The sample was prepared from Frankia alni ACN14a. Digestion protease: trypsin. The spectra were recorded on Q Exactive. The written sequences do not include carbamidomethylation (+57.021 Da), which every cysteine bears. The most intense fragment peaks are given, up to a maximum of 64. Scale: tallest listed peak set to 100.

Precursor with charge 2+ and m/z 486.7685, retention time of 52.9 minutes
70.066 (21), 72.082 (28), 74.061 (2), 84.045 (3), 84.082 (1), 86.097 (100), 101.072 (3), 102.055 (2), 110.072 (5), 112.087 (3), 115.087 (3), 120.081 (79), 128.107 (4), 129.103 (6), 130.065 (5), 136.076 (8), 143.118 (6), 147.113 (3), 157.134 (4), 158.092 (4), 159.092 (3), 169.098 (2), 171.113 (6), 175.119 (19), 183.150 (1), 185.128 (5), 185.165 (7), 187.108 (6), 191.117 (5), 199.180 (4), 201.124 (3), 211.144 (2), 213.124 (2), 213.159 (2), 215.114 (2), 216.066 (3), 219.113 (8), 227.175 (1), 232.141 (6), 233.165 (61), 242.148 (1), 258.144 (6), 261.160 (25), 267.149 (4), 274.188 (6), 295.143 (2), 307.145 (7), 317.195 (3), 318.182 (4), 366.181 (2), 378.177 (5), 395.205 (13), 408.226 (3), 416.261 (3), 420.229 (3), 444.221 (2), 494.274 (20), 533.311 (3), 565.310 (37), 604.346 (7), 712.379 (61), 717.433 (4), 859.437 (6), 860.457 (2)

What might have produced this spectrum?
LFFAVYGR
Chance of being right: 99%
Close rivals: none close

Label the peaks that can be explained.
72.082 (immonium V); 86.097 (immonium L/I); 112.087 (immonium R-NH3); 120.081 (immonium F); 136.076 (immonium Y); 143.118 (internal-AV-CO); 158.092 (y1-NH3); 171.113 (internal-AV); 175.119 (y1); 191.117 (internal-FA-CO); 215.114 (y2-NH3); 219.113 (internal-FA); 232.141 (y2); 233.165 (a2); 261.160 (b2); 267.149 (internal-FF-CO); 295.143 (internal-FF); 318.182 (internal-FAV); 366.181 (internal-FFA); 378.177 (y3-NH3); 395.205 (y3); 408.226 (b3); 494.274 (y4); 565.310 (y5); 712.379 (y6)

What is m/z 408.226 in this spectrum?
m/z 408.226 is due to b3, that is, the first 3 residues (LFF), charge 1+.

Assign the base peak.
Ion: immonium L/I. m/z: 86.097. Corresponds to the immonium ion of leucine or isoleucine.

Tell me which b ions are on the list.
b2 and b3.

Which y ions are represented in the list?
y1, y2, y3, y4, y5 and y6.